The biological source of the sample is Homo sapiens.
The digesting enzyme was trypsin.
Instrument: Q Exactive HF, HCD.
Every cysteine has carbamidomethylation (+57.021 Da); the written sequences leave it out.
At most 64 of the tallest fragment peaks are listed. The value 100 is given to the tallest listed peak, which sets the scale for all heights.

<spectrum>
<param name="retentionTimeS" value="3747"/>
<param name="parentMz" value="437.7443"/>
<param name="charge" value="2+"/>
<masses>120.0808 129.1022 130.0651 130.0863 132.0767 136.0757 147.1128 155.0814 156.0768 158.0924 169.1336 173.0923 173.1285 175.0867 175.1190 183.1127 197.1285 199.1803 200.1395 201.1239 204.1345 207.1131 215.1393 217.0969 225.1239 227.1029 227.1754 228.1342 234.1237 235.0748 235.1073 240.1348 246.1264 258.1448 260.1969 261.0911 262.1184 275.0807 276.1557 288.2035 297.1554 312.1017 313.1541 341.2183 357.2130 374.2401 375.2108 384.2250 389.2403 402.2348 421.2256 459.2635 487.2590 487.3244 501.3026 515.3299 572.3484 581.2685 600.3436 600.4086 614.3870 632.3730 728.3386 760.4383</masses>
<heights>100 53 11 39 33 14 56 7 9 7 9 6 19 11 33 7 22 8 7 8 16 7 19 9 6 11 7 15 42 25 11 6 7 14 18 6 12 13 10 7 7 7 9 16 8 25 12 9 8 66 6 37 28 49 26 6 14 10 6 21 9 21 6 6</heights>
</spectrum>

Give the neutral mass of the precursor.
Computed: 873.474 Da. Method: (m/z − 1.00728) × 2.

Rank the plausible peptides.
NCIINLK
Confidence in the match: confident
Not ruled out: none

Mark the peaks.
y1 (147.1128), y2 (260.1969), y3 (374.2401), y4 (487.3244), y5 (600.4086), y6 (760.4383), b2 (275.0807), y1-18 (129.1022), y1-17 (130.0863), y3-17 (357.2130), internal-IIN (341.2183)

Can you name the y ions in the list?
y1, y2, y3, y4, y5 and y6.

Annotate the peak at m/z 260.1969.
m/z 260.1969 corresponds to y2, i.e. the last 2 residues (LK), charge 1+.

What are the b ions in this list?
b2.

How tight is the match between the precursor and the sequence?
With a calculated m/z of 437.7444, the error comes to -0.2 ppm.